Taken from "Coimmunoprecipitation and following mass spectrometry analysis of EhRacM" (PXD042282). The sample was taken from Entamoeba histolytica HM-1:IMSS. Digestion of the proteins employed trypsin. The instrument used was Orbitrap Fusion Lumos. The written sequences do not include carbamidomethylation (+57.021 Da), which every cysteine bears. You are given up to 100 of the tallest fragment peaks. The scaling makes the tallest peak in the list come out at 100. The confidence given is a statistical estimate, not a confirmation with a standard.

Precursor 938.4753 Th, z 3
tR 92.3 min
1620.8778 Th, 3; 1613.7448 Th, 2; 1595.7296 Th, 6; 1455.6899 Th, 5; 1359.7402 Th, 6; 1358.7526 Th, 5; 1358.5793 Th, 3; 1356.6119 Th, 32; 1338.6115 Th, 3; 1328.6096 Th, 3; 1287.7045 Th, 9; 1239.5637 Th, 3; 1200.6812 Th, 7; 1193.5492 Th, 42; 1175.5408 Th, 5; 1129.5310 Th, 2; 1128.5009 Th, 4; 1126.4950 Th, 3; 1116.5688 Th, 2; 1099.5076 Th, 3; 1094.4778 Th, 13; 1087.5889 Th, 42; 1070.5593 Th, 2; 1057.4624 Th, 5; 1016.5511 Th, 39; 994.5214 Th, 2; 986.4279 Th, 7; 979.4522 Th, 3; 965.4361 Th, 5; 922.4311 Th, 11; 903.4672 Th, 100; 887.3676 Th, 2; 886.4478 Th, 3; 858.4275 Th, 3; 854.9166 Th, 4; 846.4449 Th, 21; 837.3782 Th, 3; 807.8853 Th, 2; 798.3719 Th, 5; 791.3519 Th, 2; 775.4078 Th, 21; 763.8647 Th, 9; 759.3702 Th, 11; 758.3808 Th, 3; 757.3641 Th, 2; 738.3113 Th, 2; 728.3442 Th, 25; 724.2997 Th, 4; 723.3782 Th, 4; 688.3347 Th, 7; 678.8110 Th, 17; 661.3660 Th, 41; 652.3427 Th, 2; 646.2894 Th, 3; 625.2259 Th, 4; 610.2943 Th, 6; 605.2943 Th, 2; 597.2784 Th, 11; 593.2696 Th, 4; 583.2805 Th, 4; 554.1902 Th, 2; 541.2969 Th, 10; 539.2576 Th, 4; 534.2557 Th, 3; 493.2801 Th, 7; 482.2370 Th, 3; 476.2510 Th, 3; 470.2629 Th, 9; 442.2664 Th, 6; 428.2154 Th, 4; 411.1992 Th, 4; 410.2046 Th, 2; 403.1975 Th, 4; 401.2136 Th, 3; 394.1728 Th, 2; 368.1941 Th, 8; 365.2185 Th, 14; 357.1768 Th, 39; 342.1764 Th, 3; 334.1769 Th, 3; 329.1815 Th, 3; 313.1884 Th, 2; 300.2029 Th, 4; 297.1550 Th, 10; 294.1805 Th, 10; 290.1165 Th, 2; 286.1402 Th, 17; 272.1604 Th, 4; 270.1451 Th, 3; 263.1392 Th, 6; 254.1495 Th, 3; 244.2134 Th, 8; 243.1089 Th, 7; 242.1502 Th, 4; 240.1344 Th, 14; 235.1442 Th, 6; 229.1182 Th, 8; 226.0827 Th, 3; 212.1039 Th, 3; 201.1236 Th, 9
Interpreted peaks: {"294.18": "y2", "365.22": "y3", "493.28": "y4", "661.37": "y6", "775.41": "y7", "846.44": "y8", "903.47": "y9", "1016.55": "y10", "1087.59": "y11", "1200.68": "y12", "1287.70": "y13", "1358.75": "y14", "1620.88": "y16", "229.12": "b2", "286.14": "b3", "357.18": "b4", "470.26": "b5", "541.30": "b6", "688.33": "b7", "759.37": "b8", "922.43": "b9", "979.45": "b10", "1094.48": "b11", "1193.55": "b12", "1356.61": "b13", "1455.69": "b14", "1613.74": "b16", "476.25": "y4-NH3", "758.38": "y7-NH3", "886.45": "y9-NH3", "1070.56": "y11-NH3", "1175.54": "b12-H2O", "1338.61": "b13-H2O", "1595.73": "b16-H2O", "201.12": "a2", "329.18": "a4", "442.27": "a5", "1328.61": "a13", "212.10": "internal NP", "235.14": "internal VY-CO", "242.15": "internal LGA", "243.11": "internal GAN", "254.15": "internal ASI-H2O", "263.14": "internal VY", "272.16": "internal ASI", "290.12": "internal AM[Oxidation]A", "297.16": "internal PAQ", "313.19": "internal GAIA", "334.18": "internal YVA", "368.19": "internal PAQA", "403.20": "internal AIAM[Oxidation]", "411.20": "internal NPAQ"}
Top candidate: DLGAIAM[Oxidation]AYGDVYVASIALGANPAQAFK
Confidence: 99%
Not ruled out: none in contention
Mods: oxidation on M7
Monoisotopic mass: 2812.4106 Da
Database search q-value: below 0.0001
Taxon: Entamoeba histolytica
Precursor neutral mass: 2812.404 Da
Stretches of unproven order: D1-L2, P23-A24, F27-K28